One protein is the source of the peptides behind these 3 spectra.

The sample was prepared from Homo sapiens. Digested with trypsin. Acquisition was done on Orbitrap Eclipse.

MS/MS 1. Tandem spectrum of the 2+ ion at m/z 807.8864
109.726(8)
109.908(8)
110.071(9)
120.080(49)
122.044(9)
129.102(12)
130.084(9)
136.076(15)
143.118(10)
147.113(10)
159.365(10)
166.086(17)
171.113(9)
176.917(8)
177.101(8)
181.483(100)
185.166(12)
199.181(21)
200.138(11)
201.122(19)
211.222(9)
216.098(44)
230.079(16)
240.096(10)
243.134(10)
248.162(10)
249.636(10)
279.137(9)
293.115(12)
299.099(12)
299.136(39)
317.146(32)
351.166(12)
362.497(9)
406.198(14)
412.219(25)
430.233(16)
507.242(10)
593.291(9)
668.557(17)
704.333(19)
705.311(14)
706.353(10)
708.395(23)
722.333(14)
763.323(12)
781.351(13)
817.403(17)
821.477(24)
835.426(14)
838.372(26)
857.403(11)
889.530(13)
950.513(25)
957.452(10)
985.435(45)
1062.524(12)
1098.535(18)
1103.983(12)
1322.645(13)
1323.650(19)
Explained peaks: 120.080 F immonium, 136.076 Y immonium, 166.086 y1, 216.098 b2, 299.136 b3-18, 317.146 b3, 351.166 y3, 406.198 internal IYE, 412.219 b4-18, 430.233 b4, 507.242 internal TIYE, 593.291 b5, 704.333 b6-18, 705.311 b6-17, 722.333 b6, 763.323 y7-17, 817.403 b7-18, 835.426 b7
Call: SQTIYEIIDNSQGF
Probability correct: 99%
Other possibilities: nothing close

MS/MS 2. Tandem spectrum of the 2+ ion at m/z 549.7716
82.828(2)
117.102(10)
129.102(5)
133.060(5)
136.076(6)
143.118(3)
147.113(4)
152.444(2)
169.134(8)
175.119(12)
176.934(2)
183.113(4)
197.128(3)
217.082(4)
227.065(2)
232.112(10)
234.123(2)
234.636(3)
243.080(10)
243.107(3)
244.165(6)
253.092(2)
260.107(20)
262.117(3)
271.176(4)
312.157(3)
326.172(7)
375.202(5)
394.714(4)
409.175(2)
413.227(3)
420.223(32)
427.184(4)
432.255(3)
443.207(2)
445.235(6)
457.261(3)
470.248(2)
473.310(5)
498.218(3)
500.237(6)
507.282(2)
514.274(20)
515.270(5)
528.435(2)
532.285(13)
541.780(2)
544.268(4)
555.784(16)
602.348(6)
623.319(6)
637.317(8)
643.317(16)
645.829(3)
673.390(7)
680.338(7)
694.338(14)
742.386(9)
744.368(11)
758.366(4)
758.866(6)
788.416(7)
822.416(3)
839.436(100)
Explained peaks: 169.134 internal PV-28, 175.119 y1, 197.128 internal PV, 232.112 a2, 243.107 internal QN, 260.107 b2, 326.172 internal PVE, 420.223 y7^2+, 500.237 y8^2+, 514.274 y4, 643.317 y5, 742.386 y6, 822.416 y7-17, 839.436 y7
Call: VC(cam)PVEPQNR
Probability correct: 99%
Other possibilities: nothing close

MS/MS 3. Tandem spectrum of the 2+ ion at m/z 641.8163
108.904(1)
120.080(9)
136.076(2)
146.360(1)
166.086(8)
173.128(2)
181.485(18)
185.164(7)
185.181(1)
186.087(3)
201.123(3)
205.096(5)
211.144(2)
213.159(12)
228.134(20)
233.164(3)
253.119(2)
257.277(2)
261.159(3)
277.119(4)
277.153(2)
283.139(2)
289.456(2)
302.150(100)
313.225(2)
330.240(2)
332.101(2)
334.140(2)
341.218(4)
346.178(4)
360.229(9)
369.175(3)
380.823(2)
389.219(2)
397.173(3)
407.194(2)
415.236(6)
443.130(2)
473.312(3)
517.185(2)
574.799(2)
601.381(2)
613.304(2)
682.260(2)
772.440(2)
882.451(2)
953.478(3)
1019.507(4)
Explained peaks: 120.080 F immonium, 166.086 y1, 185.164 a2, 213.159 b2, 277.119 y2-17, 332.101 internal GGGC(cam), 334.140 y3-17, 360.229 b3, 389.219 internal FLQ, 473.312 b4, 601.381 b5, 682.260 y7, 772.440 b8
Call: VIFLQGGGC(cam)GQF
Probability correct: 99%
Other possibilities: nothing close

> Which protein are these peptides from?
Phosphoserine aminotransferase (PSAT1, Q9Y617).

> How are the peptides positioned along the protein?
VIFLQGGGCGQF (72-83), SQTIYEIIDNSQGF (275-288), VCPVEPQNR (290-298).

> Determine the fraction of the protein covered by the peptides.
The coverage comes to 35 of 370 residues, or 9%.